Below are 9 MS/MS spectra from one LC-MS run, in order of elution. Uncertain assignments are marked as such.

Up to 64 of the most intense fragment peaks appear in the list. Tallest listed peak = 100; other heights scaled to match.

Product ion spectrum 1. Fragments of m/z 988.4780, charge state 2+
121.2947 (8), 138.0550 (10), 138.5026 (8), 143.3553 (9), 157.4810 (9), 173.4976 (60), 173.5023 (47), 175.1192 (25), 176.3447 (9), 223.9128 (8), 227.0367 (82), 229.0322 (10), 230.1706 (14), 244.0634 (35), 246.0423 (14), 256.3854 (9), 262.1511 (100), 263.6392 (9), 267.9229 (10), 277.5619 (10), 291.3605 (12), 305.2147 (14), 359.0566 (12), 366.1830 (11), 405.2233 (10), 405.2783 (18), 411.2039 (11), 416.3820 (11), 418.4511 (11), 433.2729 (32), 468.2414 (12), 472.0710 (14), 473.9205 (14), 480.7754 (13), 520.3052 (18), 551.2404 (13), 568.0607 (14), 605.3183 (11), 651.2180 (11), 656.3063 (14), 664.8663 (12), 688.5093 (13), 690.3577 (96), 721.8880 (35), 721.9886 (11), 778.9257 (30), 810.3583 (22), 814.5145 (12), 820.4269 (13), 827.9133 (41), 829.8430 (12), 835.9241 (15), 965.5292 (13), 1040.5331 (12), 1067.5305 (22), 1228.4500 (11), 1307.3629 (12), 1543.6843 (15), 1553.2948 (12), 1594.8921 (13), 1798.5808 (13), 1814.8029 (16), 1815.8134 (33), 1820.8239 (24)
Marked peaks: 175.12 y1; 262.15 y2; 305.21 intact tag; 405.28 a1; 433.27 b1; 520.31 b2; 551.24 y5; 810.36 y8; 1067.53 b8; 1543.68 y16
Putative IDs:
  (tmtpro)-QSSGSTTNVASTSSDSR - 0.90
Protein's organism: Rattus norvegicus | Order not shown by the fragments: S3-N8, A10-T12, S13-D15

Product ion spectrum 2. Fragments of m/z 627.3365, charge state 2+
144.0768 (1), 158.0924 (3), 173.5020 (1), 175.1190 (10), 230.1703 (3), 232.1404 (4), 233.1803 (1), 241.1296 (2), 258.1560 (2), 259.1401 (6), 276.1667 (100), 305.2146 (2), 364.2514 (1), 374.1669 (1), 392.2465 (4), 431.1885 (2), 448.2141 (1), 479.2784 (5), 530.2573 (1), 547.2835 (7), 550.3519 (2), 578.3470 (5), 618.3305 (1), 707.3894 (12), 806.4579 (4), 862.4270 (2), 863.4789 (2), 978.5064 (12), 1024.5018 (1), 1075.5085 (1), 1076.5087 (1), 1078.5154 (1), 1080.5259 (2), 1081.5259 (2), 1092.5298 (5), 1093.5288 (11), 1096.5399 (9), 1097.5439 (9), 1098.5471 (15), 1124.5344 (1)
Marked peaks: 158.09 y1-NH3; 175.12 y1; 258.16 y2-H2O; 259.14 y2-NH3; 276.17 y2; 305.21 intact tag; 364.25 a1; 374.17 y3-NH3; 392.25 b1; 431.19 y4-NH3; 448.21 y4; 479.28 b2; 530.26 y5-NH3; 547.28 y5; 550.35 a3; 578.35 b3; 618.33 precursor-H2O^2; 707.39 b4; 806.46 b5; 862.43 y8; 863.48 b6; 978.51 b7
Putative IDs:
  (tmtpro)-SSVEVGDTR - 0.99
Protein's organism: Rattus norvegicus | Order not shown by the fragments: none

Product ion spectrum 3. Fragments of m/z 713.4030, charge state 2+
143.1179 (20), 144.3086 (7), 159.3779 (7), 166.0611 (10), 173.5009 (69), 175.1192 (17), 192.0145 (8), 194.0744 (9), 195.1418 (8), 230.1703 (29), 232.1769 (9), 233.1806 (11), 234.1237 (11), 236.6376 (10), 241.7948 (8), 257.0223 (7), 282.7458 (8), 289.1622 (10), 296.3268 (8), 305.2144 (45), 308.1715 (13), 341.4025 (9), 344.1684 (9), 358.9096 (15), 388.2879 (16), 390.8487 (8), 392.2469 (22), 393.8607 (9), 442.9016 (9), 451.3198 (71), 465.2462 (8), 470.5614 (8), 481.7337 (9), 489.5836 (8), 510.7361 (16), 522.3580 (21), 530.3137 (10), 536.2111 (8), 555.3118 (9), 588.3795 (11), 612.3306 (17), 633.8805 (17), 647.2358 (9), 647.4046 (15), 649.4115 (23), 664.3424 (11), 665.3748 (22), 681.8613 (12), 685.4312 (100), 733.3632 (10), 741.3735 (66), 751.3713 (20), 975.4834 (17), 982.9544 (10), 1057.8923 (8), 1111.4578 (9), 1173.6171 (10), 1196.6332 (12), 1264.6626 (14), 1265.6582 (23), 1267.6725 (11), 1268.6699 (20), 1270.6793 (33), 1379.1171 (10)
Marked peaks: 305.21 intact tag; 392.25 b1; 451.32 y1; 555.31 b2; 588.38 y2; 612.33 b3; 685.43 y3; 741.37 b4; 975.48 b6
Putative IDs:
  (tmtpro)-SYGEPHK(tmtpro) - 0.95
Protein's organism: Rattus norvegicus | Order not shown by the fragments: none

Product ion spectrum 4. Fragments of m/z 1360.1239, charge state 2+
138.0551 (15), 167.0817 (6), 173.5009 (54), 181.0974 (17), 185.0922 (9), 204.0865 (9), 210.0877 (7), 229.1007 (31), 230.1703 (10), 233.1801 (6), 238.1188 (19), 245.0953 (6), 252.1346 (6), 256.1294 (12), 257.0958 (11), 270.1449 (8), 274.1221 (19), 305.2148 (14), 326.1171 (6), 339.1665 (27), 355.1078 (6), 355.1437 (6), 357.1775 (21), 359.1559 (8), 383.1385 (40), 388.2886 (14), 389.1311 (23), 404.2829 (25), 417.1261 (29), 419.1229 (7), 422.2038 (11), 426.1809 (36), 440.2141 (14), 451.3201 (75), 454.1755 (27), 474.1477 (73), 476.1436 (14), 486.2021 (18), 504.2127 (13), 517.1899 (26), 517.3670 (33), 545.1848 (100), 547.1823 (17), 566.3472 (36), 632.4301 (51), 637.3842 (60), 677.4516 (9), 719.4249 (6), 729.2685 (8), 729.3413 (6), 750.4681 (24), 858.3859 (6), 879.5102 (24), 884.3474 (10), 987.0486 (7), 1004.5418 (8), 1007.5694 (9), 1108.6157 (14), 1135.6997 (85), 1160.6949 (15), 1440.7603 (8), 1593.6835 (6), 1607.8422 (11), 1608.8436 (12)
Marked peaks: 257.10 b2-CH4SO; 305.21 intact tag; 417.13 b3-CH4SO; 451.32 y1; 474.15 b4-CH4SO; 545.18 b5-CH4SO; 566.35 y2; 637.38 y3; 729.27 b7-CH4SO; 750.47 y4; 879.51 y5; 1007.57 y6; 1108.62 y7; 1607.84 y12; 1608.84 y12 13C
Putative IDs:
  (ac)-MM(ox)C(cam)GAPSATM(ox)PATTETQEIADK(tmtpro) - 0.45
  (ac)-M(ox)MC(cam)GAPSATM(ox)PATTETQEIADK(tmtpro) - 0.25
  (ac)-M(ox)M(ox)C(cam)GAPSATMPATTETQEIADK(tmtpro) - 0.15
Protein's organism: Rattus norvegicus

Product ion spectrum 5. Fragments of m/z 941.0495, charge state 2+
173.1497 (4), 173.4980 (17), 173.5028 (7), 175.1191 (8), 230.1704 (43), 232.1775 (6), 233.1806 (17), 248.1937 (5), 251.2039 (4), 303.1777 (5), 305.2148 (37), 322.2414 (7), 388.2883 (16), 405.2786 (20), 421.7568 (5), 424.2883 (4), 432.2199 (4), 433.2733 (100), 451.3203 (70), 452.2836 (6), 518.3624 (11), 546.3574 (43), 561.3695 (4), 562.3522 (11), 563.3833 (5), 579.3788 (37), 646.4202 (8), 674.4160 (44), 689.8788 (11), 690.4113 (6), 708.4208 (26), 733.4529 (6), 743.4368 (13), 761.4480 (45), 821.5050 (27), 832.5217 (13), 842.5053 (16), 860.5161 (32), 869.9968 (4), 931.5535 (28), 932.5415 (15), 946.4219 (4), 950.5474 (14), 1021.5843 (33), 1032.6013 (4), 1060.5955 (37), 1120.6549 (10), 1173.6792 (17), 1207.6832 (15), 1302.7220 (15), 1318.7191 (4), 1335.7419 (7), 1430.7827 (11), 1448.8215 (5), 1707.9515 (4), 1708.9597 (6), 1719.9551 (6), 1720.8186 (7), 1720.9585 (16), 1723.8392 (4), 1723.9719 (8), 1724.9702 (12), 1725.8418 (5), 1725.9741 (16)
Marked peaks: 305.21 intact tag; 405.28 a1; 433.27 b1; 451.32 y1; 518.36 a2; 546.36 b2; 561.37 y2-H2O; 562.35 y2-NH3; 579.38 y2; 646.42 a3; 674.42 b3; 690.41 y3-H2O; 708.42 y3; 733.45 a4; 743.44 b4-H2O; 761.45 b4; 821.51 y4; 832.52 a5; 842.51 b5-H2O; 860.52 b5; 931.55 b6; 932.54 precursor-NH3^2; 950.55 y5; 1021.58 y6; 1032.60 a7; 1060.60 b7; 1120.65 y7; 1173.68 b8; 1207.68 y8; 1302.72 b9; 1318.72 y9-NH3; 1335.74 y9; 1430.78 b10; 1448.82 y10
Putative IDs:
  (tmtpro)-QLQSVAELEQK(tmtpro) - 0.99
Protein's organism: Rattus norvegicus | Order not shown by the fragments: none

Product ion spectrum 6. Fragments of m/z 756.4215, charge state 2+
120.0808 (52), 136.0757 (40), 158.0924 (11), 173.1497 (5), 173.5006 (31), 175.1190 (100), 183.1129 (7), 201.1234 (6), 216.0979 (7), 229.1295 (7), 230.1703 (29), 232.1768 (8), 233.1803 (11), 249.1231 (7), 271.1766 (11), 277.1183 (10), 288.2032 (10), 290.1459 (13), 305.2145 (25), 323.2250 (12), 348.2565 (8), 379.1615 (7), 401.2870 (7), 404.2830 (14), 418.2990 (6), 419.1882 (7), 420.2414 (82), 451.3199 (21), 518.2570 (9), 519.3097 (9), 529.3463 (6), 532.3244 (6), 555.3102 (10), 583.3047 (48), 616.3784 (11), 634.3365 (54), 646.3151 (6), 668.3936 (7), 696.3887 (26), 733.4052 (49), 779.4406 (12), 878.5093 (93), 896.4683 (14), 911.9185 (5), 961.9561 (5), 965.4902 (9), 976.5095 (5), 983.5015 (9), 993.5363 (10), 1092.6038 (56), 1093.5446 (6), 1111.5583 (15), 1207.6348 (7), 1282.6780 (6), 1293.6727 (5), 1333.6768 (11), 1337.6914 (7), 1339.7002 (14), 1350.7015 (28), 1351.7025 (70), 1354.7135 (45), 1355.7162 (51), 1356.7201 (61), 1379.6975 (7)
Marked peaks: 136.08 imm. Y; 158.09 y1-NH3; 175.12 y1; 216.10 SQ internal; 271.18 y2-NH3; 288.20 y2; 305.21 intact tag; 379.16 YSQ internal; 401.29 y3; 420.24 b1; 519.31 b2; 529.35 y4; 616.38 y5; 634.34 b3; 733.41 b4; 779.44 y6; 878.51 y7; 896.47 b5; 965.49 b6-H2O; 976.51 y8-NH3; 983.50 b6; 993.54 y8; 1092.60 y9; 1093.54 b7-H2O; 1111.56 b7
Putative IDs:
  (tmtpro)-DVDVYSQILR - 0.99
Order not shown by the fragments: none

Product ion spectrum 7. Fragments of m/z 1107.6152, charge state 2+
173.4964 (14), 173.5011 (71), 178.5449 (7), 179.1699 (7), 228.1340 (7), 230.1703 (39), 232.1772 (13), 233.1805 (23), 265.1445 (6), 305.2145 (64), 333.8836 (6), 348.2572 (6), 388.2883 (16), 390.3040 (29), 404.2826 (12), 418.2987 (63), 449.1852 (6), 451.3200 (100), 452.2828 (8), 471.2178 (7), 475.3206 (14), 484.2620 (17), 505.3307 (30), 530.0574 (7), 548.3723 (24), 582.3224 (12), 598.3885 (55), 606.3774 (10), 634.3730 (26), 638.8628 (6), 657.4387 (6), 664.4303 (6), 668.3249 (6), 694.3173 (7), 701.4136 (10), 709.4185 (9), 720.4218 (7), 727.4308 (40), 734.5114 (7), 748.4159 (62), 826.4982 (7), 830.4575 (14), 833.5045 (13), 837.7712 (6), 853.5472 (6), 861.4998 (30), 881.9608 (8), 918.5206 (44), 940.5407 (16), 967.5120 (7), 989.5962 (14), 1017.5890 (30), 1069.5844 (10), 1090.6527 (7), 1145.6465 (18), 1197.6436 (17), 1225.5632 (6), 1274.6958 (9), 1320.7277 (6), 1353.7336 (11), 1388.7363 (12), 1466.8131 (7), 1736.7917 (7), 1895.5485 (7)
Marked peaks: 228.13 NL internal; 305.21 intact tag; 390.30 a1; 418.30 b1; 451.32 y1; 471.22 VQEN internal; 505.33 b2; 598.39 y2; 606.38 a3; 634.37 b3; 709.42 y3-H2O; 720.42 a4; 727.43 y3; 748.42 b4; 826.50 y4; 833.50 a5; 861.50 b5; 918.52 b6; 940.54 y5; 989.60 a7; 1017.59 b7; 1069.58 y6; 1145.65 b8; 1197.64 y7; 1274.70 b9; 1353.73 y9; 1388.74 b10; 1466.81 y10
Putative IDs:
  (tmtpro)-LSENLGVQENVEFK(tmtpro) - 0.99
Protein's organism: Rattus norvegicus | Order not shown by the fragments: none

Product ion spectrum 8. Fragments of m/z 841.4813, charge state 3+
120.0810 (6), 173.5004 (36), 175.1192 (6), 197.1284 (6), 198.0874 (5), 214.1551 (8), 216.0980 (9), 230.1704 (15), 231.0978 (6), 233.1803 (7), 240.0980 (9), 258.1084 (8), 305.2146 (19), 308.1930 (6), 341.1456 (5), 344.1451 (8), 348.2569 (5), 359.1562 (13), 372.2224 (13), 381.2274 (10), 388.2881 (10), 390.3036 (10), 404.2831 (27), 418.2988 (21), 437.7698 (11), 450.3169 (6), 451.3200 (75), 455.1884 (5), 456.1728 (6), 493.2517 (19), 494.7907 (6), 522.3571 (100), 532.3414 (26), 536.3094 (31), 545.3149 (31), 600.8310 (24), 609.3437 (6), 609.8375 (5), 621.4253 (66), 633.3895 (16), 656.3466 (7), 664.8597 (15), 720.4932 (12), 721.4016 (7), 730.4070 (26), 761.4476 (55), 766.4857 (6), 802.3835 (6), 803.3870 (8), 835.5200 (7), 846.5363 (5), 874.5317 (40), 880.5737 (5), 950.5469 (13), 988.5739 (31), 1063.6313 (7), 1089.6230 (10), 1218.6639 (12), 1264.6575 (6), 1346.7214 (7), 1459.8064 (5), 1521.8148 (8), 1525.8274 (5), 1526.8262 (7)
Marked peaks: 198.09 NT-H2O internal; 216.10 NT internal; 231.10 TE internal; 240.10 EQ-H2O internal; 258.11 EQ internal; 305.21 intact tag; 341.15 TEQ-H2O internal; 344.15 IDD internal; 359.16 TEQ internal; 404.28 b1; 451.32 y1; 522.36 y2; 532.34 b2; 621.43 y3; 633.39 b3; 720.49 y4; 761.45 b4; 835.52 y5; 846.54 a5; 874.53 b5; 950.55 y6; 988.57 b6; 1063.63 y7; 1089.62 b7; 1218.66 b8; 1346.72 b9; 1459.81 b10
Putative IDs:
  (tmtpro)-VQTQLNTEQLIDDVVAK(tmtpro) - 0.99
Order not shown by the fragments: none

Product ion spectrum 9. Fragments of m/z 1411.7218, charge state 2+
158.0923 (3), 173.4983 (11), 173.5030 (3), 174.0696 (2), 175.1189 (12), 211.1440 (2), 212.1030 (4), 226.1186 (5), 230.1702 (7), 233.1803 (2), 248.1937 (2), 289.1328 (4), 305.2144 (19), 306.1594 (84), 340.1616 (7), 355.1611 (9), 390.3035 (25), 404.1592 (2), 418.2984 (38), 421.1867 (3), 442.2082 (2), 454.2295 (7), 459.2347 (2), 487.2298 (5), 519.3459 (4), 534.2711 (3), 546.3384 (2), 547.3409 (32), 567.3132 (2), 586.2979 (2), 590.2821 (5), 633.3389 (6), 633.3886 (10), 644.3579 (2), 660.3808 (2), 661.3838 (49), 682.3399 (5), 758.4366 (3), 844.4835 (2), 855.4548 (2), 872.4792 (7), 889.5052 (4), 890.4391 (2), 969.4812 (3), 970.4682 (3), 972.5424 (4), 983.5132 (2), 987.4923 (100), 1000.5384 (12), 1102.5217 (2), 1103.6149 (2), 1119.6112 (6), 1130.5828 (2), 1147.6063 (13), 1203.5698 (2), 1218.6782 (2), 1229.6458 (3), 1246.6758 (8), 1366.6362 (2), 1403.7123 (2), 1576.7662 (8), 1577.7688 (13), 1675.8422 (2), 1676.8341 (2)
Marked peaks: 158.09 y1-NH3; 175.12 y1; 211.14 PL internal; 212.10 NP internal; 226.12 PQ internal; 289.13 y2-NH3; 305.21 intact tag; 306.16 y2; 340.16 PNQ internal; 355.16 PQE internal; 390.30 a1; 404.16 y3-NH3; 418.30 b1; 421.19 y3; 454.23 PQEV internal; 487.23 PNQF internal; 519.35 a2; 534.27 y4; 547.34 b2; 567.31 PQEVL internal; 586.30 PNQFV internal; 590.28 PLYTD internal; 633.34 y5; 633.39 a3; 644.36 b3-NH3; 661.38 b3; 682.34 PQEVLD internal; 758.44 b4; 844.48 a5; 855.45 b5-NH3; 872.48 b5; 890.44 y7; 969.48 y8-H2O; 970.47 y8-NH3; 972.54 a6; 983.51 b6-NH3; 987.49 y8; 1000.54 b6; 1102.52 y9; 1119.61 a7; 1130.58 b7-NH3; 1147.61 b7; 1203.57 y10; 1218.68 a8; 1229.65 b8-NH3; 1246.68 b8; 1366.64 y11; 1576.77 y13; 1577.77 y13 13C; 1675.84 y14; 1676.83 y14 13C
Putative IDs:
  (tmtpro)-IENPNQFVPLYTDPQEVLDMR - 0.99
Protein's organism: Rattus norvegicus | Order not shown by the fragments: P9-L10, Q15-E16

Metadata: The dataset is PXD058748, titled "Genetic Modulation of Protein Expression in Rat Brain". Sample: Rattus norvegicus. Recorded for this sample: material: whole brain. Digestion enzyme: trypsin. Instrument: Orbitrap Fusion (fragmentation by HCD).